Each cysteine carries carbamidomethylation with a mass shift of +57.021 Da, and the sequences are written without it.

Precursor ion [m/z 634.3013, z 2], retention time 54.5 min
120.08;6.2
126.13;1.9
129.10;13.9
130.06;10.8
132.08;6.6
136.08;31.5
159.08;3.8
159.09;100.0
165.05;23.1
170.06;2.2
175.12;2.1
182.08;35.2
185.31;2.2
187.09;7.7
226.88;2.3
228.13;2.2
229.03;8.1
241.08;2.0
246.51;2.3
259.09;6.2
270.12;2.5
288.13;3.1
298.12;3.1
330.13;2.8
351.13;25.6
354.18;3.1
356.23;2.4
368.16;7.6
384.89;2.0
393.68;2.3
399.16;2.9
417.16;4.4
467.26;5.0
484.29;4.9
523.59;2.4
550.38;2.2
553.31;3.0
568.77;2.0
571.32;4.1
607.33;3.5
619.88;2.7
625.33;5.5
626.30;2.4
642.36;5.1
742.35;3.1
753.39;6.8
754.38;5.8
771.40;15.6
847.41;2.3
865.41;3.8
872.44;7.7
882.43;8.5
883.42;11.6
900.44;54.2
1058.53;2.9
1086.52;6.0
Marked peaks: y1 +Y at 182.08 | y2 +W at 368.16 | b4 at 484.29 | b5 +S at 571.32 | b6 +A at 642.36 | b7 +E at 771.40 | b8 +E at 900.44 | b9 +W at 1086.52 | b4-NH3 at 467.26 | b5-H2O at 553.31 | b6-NH3 at 625.33 | b7-H2O at 753.39 | b7-NH3 at 754.38 | b8-H2O at 882.43 | b8-NH3 at 883.42 | a8 at 872.44 | a9 at 1058.53 | internal-SA at 159.08 | internal-NL at 228.13 | internal-EE-H2O at 241.08 | internal-EE at 259.09 | internal-AEE at 330.13 | internal-SAEE at 417.16 | immonium Y at 136.08 | immonium W at 159.09
Potential peptides: {"KNLQSAEEWY": "99%"}
Mods: none
Formula: C57H82N14O19
Theoretical neutral mass: 1266.5881 Da
Matched intensity: 68%
Backbone bonds with an ion: 6 of 9
Measured neutral mass: 1266.588 Da
Order not shown by the fragments: K1-Q4

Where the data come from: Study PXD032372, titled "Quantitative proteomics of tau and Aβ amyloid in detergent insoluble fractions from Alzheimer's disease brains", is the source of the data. Species of origin: Homo sapiens. Sample conditions: material: frontal cortex; clinical group: Alzheimer's disease. The peptides result from digestion with Lys-N. Spectra were acquired by HCD fragmentation; the instrument was Orbitrap Eclipse.